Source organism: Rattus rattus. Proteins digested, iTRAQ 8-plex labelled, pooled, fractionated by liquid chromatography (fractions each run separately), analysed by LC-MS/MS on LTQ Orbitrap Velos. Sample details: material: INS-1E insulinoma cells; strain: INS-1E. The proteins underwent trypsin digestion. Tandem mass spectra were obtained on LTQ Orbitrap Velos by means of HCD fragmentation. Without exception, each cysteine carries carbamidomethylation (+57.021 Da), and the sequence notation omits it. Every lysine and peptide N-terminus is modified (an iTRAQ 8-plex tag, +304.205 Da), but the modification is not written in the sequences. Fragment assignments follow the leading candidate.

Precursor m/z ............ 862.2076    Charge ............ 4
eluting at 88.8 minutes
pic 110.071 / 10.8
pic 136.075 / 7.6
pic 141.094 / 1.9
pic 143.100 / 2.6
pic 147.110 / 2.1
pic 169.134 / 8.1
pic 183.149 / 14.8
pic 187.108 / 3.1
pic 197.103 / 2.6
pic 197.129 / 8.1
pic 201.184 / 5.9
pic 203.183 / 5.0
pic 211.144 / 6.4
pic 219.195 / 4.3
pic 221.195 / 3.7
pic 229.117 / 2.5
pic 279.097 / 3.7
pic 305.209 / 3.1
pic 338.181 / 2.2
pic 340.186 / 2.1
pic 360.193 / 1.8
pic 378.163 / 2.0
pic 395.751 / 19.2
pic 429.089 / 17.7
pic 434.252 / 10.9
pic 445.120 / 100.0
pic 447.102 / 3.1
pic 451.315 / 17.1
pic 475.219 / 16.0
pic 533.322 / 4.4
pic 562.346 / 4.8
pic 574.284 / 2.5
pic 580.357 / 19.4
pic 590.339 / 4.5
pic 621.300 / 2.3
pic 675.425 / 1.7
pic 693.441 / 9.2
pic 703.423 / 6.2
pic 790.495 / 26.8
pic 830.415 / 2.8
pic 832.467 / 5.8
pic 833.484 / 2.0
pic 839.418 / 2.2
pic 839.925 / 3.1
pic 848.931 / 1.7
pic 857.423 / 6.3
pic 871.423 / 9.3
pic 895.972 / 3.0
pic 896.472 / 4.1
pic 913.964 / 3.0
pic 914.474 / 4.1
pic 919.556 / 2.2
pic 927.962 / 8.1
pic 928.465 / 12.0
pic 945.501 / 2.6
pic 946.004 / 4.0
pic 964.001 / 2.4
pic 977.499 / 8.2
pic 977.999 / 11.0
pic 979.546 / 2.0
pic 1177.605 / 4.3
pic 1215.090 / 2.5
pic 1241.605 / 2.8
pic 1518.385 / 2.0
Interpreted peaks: {"110.071": "imm. H", "136.075": "imm. Y", "305.209": "intact tag", "338.181": "int SHL", "340.186": "int EPL", "360.193": "int PVY", "378.163": "int VYD", "395.751": "y4++", "434.252": "b1", "451.315": "y1", "475.219": "int PVYD", "533.322": "b2", "562.346": "a3", "574.284": "int PVYDV", "580.357": "y2", "590.339": "b3", "675.425": "y3-H2O", "693.441": "y3", "703.423": "b4", "790.495": "y4", "832.467": "b5", "833.484": "b5 isotope", "871.423": "b12++", "927.962": "b13++", "928.465": "b13++ isotope", "977.499": "b14++", "977.999": "b14++ isotope", "979.546": "b6", "1177.605": "b8-CH4SO", "1241.605": "b8"}
Sequence: EVGIEFM[Oxidation]DLYSHLVPVYDVEPLEK
Confidence: 0.99
Alternatives: none
PTMs: oxidation on M7; Elemental formula: C145[13C]14H245N33[15N]2O47S; Theoretical neutral mass: 3444.7988 Da; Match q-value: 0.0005; Protein match: Pre-mRNA-processing-splicing factor 8 (Prpf8, G3V6H2); Residues: 893-916